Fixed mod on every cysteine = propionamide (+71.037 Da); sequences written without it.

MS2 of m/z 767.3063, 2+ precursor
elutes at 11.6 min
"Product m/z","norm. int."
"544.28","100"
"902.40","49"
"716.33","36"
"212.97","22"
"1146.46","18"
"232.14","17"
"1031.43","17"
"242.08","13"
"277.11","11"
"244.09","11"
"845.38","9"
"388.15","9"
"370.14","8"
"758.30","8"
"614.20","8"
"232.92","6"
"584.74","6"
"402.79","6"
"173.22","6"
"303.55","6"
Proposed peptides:
1. GSDQDEGEGDPSQGR: 99%
Modifications: none
Theoretical neutral mass: 1532.5975 Da
Precursor error: +0.3 ppm
Bonds covered: 7 of 14
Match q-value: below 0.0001
Source protein: Barttin CLCNK type accessory subunit beta (BSND, A0ABI0P5Y7)
Position in protein: 167-181
Order taken from the database: G1-Q4, G9-D10, P11-Q13, G14-R15
Annotated peaks: 232.14 -> y2 | 544.28 -> y5 | 716.33 -> y7 | 845.38 -> y8 | 902.40 -> y9 | 1031.43 -> y10 | 1146.46 -> y11 | 388.15 -> b4 | 242.08 -> b3-H2O | 370.14 -> b4-H2O | 614.20 -> b6-H2O | 758.30 -> parent-H2O²⁺ | 244.09 -> int. DQ

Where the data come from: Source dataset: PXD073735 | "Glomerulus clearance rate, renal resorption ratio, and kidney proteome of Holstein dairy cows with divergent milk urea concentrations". Species of origin: Bos taurus. Conditions of this sample: strain: German Holstein; material: kidney cortex and medulla; medium: total mixed ration, 15% crude protein. Protease used: trypsin. For these measurements the instrument was Q Exactive HF.